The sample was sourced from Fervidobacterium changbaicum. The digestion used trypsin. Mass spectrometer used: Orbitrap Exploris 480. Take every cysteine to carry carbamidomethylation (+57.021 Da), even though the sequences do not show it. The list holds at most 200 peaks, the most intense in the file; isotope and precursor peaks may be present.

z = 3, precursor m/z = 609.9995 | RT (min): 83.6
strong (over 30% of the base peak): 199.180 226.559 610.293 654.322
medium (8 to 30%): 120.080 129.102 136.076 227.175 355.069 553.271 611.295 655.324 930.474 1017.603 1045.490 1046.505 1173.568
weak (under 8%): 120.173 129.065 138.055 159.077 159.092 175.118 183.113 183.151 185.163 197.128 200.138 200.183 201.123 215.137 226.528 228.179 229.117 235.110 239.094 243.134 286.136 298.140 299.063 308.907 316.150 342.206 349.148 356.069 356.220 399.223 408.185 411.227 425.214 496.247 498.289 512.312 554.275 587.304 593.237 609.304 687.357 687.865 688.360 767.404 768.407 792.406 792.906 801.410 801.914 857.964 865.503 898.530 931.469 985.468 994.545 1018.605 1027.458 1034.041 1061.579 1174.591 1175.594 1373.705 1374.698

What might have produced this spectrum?
LLEVSIKDYLTGAYSR, probability 0.99

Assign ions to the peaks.
129.065 internal GA, 136.076 Imm-Y, 159.077 internal TG, 175.118 y1, 183.113 internal SI-H2O, 197.128 internal LT-H2O, 199.180 a2, 200.183 a2+i, 201.123 internal SI, 215.137 internal LT, 227.175 b2, 228.179 b2+i, 229.117 internal EV, 235.110 internal AY, 243.134 internal LE, 298.140 internal EVS-H2O, 316.150 internal EVS, 356.220 b3, 408.185 y3-NH3, 425.214 y3, 496.247 y4, 553.271 y5, 554.275 y5+i, 587.304 y10²⁺, 654.322 y6, 655.324 y6+i, 687.357 y12²⁺, 687.865 y12²⁺+i, 688.360 y12²⁺+2i, 767.404 y7, 768.407 y7+i, 792.406 y14-H2O²⁺, 792.906 y14-NH3²⁺, 801.410 y14²⁺, 801.914 y14²⁺+i, 857.964 y15²⁺, 898.530 b8, 930.474 y8, 1045.490 y9, 1061.579 b9, 1173.568 y10, 1373.705 y12, 1374.698 y12+i